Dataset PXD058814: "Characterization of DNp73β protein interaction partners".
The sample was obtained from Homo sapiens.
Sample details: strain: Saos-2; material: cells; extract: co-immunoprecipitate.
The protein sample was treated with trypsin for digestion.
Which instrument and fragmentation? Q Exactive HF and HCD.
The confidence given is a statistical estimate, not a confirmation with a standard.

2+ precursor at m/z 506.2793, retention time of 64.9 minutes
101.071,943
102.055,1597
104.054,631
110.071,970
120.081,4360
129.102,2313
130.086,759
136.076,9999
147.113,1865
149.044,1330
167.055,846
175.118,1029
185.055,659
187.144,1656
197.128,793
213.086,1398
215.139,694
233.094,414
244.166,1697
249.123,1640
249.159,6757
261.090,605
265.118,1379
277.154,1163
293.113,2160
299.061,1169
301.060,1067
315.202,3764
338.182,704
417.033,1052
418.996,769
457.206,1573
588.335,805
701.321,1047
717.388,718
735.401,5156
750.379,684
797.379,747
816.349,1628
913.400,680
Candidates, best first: {"YIFTATPAK": "98%"}
Precursor error: +0.4 ppm; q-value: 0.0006; From protein: Protease-associated domain-containing protein 1 (PRADC1, Q9BSG0); Protein positions: 42-50; Residues the ladder does not order: Y1-I2, T4-T6, P7-A8
Ion assignments:
ion	m/z
imm Y	136.076
a2	249.159
y7	735.401
imm F	120.081
y3	315.202
y1-H2O	129.102
y1	147.113
int. FT	249.123
b2	277.154
y6	588.335
y1-NH3	130.086
y7-H2O	717.388